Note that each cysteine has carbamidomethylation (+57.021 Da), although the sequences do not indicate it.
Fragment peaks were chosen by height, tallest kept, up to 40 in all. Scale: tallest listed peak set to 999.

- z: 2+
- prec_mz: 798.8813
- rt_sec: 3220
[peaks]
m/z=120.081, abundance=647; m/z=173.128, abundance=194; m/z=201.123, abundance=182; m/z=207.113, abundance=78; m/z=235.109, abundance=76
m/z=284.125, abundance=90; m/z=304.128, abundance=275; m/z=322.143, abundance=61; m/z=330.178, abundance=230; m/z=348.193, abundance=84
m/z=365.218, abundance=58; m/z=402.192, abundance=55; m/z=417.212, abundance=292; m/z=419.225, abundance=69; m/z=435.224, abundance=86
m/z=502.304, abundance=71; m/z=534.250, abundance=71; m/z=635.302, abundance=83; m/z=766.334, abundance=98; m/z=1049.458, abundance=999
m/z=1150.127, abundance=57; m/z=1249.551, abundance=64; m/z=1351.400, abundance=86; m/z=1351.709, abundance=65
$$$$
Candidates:
1) LSFALPADM[+15.9949]TDQSGK | likely, 80%
Ions assigned:
m/z 120.081: Imm-F
m/z 173.128: a2
m/z 201.123: b2
m/z 207.113: internal-SF-CO
m/z 235.109: internal-SF
m/z 284.125: internal-PAD
m/z 330.178: b3-H2O
m/z 348.193: b3
m/z 402.192: y4-NH3
m/z 419.225: b4
m/z 534.250: y5
m/z 635.302: y6
m/z 1249.551: y12

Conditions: Proteins were subjected to digestion with trypsin. The technique used to fragment the peptides was HCD.